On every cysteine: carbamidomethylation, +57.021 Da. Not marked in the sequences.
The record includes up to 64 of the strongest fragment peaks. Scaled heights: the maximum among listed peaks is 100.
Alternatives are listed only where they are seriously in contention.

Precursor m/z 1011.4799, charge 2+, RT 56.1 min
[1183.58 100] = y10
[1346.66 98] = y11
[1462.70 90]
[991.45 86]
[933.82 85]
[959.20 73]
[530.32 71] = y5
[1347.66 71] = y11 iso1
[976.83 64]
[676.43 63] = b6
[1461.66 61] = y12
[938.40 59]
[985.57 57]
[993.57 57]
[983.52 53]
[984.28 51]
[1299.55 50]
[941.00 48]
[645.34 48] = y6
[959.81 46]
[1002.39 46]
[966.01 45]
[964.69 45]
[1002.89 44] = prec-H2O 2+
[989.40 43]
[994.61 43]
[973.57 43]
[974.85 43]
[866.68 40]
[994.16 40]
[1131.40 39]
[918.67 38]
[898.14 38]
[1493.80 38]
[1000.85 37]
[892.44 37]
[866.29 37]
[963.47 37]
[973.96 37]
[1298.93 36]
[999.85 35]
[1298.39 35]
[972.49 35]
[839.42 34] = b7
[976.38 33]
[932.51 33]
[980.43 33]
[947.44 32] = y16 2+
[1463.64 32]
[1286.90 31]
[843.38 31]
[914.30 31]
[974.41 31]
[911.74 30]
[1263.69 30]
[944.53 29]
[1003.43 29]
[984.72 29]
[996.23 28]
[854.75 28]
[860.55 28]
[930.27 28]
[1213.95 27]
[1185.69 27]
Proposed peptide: KTAFIDYYEMDDALQAK [0.99]
Chemical formula: C91H136N20O30S
Explained intensity: 22%
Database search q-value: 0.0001
Measured neutral mass: 2020.945 Da
Residues whose order the peaks leave open: T2-I5, Y8-D11, A13-K17

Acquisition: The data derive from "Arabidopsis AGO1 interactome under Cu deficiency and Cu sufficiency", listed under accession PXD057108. Organism(s): Arabidopsis thaliana. Recorded for this sample: strain: Col-0; material: seedlings; time: 12 days growth; extract: Strep-Tactin affinity purification of TST-AGO1 complexes. The protease used was trypsin. How were the spectra acquired? On Orbitrap Fusion, using CID. The fragment scans are low resolution (about ±0.5 m/z).